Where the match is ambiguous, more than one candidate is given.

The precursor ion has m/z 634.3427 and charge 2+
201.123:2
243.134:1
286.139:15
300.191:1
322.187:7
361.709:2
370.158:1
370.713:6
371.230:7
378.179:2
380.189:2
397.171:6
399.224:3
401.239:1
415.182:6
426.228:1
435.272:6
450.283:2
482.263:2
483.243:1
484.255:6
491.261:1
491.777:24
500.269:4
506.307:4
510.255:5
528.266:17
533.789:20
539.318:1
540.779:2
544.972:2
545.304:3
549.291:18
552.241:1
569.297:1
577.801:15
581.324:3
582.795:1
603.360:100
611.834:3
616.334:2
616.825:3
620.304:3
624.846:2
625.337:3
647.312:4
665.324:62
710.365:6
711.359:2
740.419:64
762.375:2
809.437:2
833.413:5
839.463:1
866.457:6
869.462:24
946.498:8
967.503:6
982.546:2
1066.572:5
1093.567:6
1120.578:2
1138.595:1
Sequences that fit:
1. LGDLQ(deam)HPALFR (secure)
Molecular formula: C58H90N16O16
Calculated monoisotopic mass: 1266.6721 Da
Share of listed intensity explained: 81%
Bonds covered: 10 of 10
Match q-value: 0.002
Precursor neutral mass: 1266.671 Da
Interpreted peaks:
201.123:2 [?]
243.134:1 [int(LQ(deam))]
286.139:15 [b3]
300.191:1 [?]
322.187:7 [y2]
361.709:2 [?]
370.158:1 [?]
370.713:6 [y6++]
371.230:7 [a4]
378.179:2 [?]
380.189:2 [int(LQ(deam)H)]
397.171:6 [?]
399.224:3 [b4]
401.239:1 [?]
415.182:6 [int(GDLQ(deam))]
426.228:1 [?]
435.272:6 [y3]
450.283:2 [?]
482.263:2 [?]
483.243:1 [?]
484.255:6 [?]
491.261:1 [?]
491.777:24 [y8++]
500.269:4 [a5]
506.307:4 [y4]
510.255:5 [b5-H2O]
528.266:17 [b5]
533.789:20 [?]
539.318:1 [?]
540.779:2 [y9-NH3++]
544.972:2 [?]
545.304:3 [?]
549.291:18 [y9++]
552.241:1 [?]
569.297:1 [?]
577.801:15 [y10++]
581.324:3 [?]
582.795:1 [?]
603.360:100 [y5]
611.834:3 [?]
616.334:2 [?]
616.825:3 [?]
620.304:3 [?]
624.846:2 [?]
625.337:3 [precursor-H2O++]
647.312:4 [b6-H2O]
665.324:62 [b6]
710.365:6 [?]
711.359:2 [?]
740.419:64 [y6]
762.375:2 [b7]
809.437:2 [?]
833.413:5 [b8]
839.463:1 [?]
866.457:6 [?]
869.462:24 [y7]
946.498:8 [b9]
967.503:6 [?]
982.546:2 [y8]
1066.572:5 [?]
1093.567:6 [b10]
1120.578:2 [?]
1138.595:1 [?]

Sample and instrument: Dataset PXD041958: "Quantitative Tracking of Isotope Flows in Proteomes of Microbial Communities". The study develops a proteomic stable isotope probing method that identifies and quantifies 15N incorporation into thousands of proteins from microbial community samples. It was validated with acid mine drainage biofilm standards of known 15N enrichment and then used to follow 15N flow from established into regrowing biofilms over time. These runs are repeat injections of one dynamic SIP sample at the first time point. Sample conditions: organism: acid mine drainage microbial community; material: biofilm; time: time point 0; setting: laboratory bioreactor, 40 °C, aerobic. The digestion used trypsin. The measurements used LTQ Orbitrap Velos as the mass spectrometer and CID for fragmentation.